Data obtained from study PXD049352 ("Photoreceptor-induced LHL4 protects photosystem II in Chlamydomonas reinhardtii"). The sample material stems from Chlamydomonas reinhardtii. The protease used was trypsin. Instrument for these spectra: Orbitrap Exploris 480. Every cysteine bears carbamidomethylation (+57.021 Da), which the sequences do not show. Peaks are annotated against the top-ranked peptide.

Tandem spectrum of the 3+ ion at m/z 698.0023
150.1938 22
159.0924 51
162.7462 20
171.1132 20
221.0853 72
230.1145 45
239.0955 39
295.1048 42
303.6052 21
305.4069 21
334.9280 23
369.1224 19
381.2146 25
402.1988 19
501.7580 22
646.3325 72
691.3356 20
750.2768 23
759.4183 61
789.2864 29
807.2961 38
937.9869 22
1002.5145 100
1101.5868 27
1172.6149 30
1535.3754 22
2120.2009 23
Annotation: y3 +SFK at 381.2146, y6 +GHA at 646.3325, y7 +L at 759.4183, y9 +GW at 1002.5145, y9(2+) at 501.7580, y10 +V at 1101.5868, y11 +A at 1172.6149, b3 +TGA at 230.1145, b8 at 750.2768, b9 +G at 807.2961, b9-H2O at 789.2864, int. GI at 171.1132, Imm-W at 159.0924
Shortlist:
* TGAM(ox)NSGDGIAVGWLGHASFK 90%
Modifications: oxidation on M4
Formula: C91H138N26O29S
Theoretical neutral mass: 2090.9844 Da
Mass error: +0.3 ppm
Share of listed intensity explained: 59%
Cleavages seen: 9 of 20
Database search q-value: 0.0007
Protein: Photosystem II CP47 reaction center protein (psbB, P37255)
Taxon: Chlamydomonas reinhardtii
Residues the ladder does not order: T1-A3, M4-D8, G13-W14, G16-A18, S19-K21